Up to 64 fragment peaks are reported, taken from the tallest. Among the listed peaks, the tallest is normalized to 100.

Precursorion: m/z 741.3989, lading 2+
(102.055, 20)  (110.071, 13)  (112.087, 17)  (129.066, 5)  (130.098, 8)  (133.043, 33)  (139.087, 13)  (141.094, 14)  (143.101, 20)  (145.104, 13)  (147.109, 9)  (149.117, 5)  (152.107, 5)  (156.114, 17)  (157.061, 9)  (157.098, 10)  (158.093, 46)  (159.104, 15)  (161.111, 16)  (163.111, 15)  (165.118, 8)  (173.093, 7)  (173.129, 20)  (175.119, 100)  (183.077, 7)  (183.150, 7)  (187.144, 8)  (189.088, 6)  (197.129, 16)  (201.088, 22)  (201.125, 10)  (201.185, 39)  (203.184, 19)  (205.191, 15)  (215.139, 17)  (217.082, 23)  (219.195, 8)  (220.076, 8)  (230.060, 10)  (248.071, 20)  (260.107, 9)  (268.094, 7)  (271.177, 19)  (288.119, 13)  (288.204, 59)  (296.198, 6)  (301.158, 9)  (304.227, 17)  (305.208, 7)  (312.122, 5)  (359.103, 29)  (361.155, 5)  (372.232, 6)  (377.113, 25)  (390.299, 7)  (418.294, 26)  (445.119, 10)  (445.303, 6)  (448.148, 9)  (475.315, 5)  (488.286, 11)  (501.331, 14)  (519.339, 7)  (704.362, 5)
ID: [iTRAQ8plex]-LTVC[Carbamidomethyl]SEAELR (almost certain)
Modifications: an iTRAQ 8-plex tag on the N-terminus and carbamidomethylation on C4 | Calculated mass: 1480.7862 Da | Share of listed intensity explained: 46% | Bonds covered: 6 of 9 | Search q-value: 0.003 | Measured neutral mass: 1480.783 Da
Peak annotations:
102.055 immonium E
112.087 immonium R-17
133.043 immonium C(cam)
158.093 y1-17
175.119 y1
271.177 y2-17
288.119 int SEA
288.204 y2
305.208 whole tag
359.103 int C[Carbamidomethyl]SE-18
361.155 int TVC[Carbamidomethyl]
377.113 int C[Carbamidomethyl]SE
390.299 a1
418.294 b1
448.148 int C[Carbamidomethyl]SEA
488.286 y4
501.331 b2-18
519.339 b2
704.362 y6

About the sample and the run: In terms of species, the sample is from Rattus rattus. Recorded for this sample: material: INS-1E insulinoma cells; strain: INS-1E. Enzyme: trypsin. The instrument in this experiment was LTQ Orbitrap Velos; ions were fragmented by HCD.